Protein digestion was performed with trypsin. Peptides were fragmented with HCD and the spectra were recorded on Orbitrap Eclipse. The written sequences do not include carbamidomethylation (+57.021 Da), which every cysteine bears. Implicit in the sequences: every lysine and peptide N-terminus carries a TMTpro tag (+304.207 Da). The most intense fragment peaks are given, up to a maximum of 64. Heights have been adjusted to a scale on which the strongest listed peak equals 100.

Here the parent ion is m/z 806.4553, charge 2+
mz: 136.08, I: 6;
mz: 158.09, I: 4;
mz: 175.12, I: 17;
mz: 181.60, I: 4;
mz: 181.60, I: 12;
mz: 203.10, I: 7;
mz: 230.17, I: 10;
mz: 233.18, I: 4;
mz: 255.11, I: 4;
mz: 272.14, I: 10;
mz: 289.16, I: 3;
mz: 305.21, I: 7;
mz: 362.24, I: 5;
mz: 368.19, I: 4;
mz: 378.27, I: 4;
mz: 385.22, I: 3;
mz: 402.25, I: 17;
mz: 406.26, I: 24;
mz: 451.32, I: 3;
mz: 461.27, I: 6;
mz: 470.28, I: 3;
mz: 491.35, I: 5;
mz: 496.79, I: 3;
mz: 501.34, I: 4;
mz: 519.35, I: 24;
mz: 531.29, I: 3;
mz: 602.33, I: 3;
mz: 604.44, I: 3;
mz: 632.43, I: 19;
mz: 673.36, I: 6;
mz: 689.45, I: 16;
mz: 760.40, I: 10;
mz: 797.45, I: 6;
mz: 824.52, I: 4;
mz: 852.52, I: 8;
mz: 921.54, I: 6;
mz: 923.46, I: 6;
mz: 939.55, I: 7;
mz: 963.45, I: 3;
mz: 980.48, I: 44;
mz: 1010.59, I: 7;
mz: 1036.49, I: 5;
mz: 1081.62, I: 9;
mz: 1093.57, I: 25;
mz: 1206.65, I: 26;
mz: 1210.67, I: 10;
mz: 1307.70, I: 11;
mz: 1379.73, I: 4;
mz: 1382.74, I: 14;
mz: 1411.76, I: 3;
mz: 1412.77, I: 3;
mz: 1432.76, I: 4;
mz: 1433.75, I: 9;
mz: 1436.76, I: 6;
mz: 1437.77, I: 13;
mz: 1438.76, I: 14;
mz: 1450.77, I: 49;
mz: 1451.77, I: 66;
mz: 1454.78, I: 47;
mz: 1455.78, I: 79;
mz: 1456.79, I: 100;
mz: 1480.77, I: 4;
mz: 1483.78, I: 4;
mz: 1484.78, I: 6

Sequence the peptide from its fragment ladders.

The precursor m/z of 806.4553 at charge 2+ translates to a neutral mass of 1610.896 Da.

From a start of water plus a proton (19.018), the y ions read from the C-terminal end:
y1 175.12: +156.10 = R
y2 289.16: +114.04 = N
y3 402.25: +113.09 = L/I
y4 531.29: +129.04 = E
y5 602.33: +71.04 = A
y6 673.36: +71.03 = A
y7 760.40: +87.04 = S
y8 923.46: +163.06 = Y
y9 980.48: +57.02 = G
y10 1093.57: +113.09 = L/I
y11 1206.65: +113.08 = L/I
Delta mass, final y ion to intact peptide (MH+): 405.25 = T with the terminal +304.21

b series, read from the N-terminus, starting from a proton (1.007):
b1 406.26: +405.25 = T with the terminal +304.21
b2 519.35: +113.09 = L/I
b3 632.43: +113.08 = L/I
b4 689.45: +57.02 = G
b5 852.52: +163.07 = Y
b6 939.55: +87.03 = S
b7 1010.59: +71.04 = A
b8 1081.62: +71.03 = A
b9 1210.67: +129.05 = E
From the last b ion to the whole peptide (MH+, less water): 383.22 = residues not identified by this step

The match is the peptide TLIGYSAAELNR. Its calculated mass is 1610.895 Da. The steps do not tell L from I, so the letters chosen there are not shown by the ladders.

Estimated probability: 0.99
Interpreted peaks:
175.12 y1 +R
289.16 y2 +N
402.25 y3 +L
531.29 y4 +E
602.33 y5 +A
673.36 y6 +A
760.40 y7 +S
923.46 y8 +Y
980.48 y9 +G
1093.57 y10 +I
1206.65 y11 +L
406.26 b1 +T
519.35 b2 +L
632.43 b3 +I
689.45 b4 +G
852.52 b5 +Y
939.55 b6 +S
1010.59 b7 +A
1081.62 b8 +A
1210.67 b9 +E
158.09 y1-NH3
272.14 y2-NH3
385.22 y3-NH3
963.45 y9-NH3
501.34 b2-H2O
921.54 b6-H2O
378.27 a1
491.35 a2
604.44 a3
824.52 a5
797.45 precursor-H2O^2
136.08 immonium Y
305.21 cleaved tag